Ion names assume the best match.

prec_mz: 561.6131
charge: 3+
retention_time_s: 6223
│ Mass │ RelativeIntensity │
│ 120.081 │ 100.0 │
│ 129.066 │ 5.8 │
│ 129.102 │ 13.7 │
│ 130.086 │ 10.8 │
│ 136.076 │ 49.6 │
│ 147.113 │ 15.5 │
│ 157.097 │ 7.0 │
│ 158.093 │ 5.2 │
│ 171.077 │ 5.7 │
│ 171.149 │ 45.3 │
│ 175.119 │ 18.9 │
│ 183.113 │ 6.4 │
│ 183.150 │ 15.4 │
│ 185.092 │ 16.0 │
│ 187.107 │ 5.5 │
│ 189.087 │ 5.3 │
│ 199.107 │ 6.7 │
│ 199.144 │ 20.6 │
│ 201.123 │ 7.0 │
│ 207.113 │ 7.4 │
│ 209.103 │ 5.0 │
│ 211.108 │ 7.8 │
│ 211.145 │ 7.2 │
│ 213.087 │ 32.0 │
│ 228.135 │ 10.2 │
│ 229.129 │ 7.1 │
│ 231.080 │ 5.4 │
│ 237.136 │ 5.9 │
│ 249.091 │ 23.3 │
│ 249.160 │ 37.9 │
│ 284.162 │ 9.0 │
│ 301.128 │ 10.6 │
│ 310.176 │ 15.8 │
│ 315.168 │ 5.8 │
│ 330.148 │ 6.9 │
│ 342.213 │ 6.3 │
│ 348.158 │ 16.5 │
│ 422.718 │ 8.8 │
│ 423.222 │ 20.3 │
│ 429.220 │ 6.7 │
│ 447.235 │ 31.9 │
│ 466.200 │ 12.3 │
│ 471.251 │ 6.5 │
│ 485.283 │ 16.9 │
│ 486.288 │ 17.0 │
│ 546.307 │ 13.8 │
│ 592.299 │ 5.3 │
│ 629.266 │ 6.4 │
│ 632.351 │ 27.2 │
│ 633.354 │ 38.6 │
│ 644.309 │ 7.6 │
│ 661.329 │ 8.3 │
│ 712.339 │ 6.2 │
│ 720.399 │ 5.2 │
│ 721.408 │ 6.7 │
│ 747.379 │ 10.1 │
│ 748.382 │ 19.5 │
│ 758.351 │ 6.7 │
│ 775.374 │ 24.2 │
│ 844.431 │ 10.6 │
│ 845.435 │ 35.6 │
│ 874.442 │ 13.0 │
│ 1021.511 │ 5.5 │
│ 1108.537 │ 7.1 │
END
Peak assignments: immonium F (120.081) | y1-H2O (129.102) | y1-NH3 (130.086) | immonium Y (136.076) | y1 (147.113) | b2-CH4SO (185.092) | b2-H2O (231.080) | b2 (249.091) | b3-CH4SO (284.162) | y2 (310.176) | int VQS (315.168) | b3-H2O (330.148) | b3 (348.158) | b4-H2O (429.220) | y4 (546.307) | b6-H2O (644.309) | y5 (661.329) | y6-NH3 (758.351) | y6 (775.374) | y7 (874.442) | y8 (1021.511) | y9 (1108.537)
ID: M[Oxidation]TVVQSFVNDVHYK
Reliability: 99%
Precursor mass error: +2.4 ppm | Matched intensity: 40% | Bond coverage: 10 of 13 | Taxon: Caenorhabditis elegans | Observed mass: 1681.817 Da | Order not shown by the fragments: M1-T2, V4-Q5, V11-H12

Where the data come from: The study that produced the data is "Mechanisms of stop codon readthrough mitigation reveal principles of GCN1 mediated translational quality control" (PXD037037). Species listed for the study: Caenorhabditis elegans and Homo sapiens. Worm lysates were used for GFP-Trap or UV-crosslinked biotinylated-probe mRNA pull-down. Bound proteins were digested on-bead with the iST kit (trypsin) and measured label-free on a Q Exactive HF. The protein sample was treated with trypsin for digestion. Fragment spectra were generated by HCD and measured on Q Exactive HF.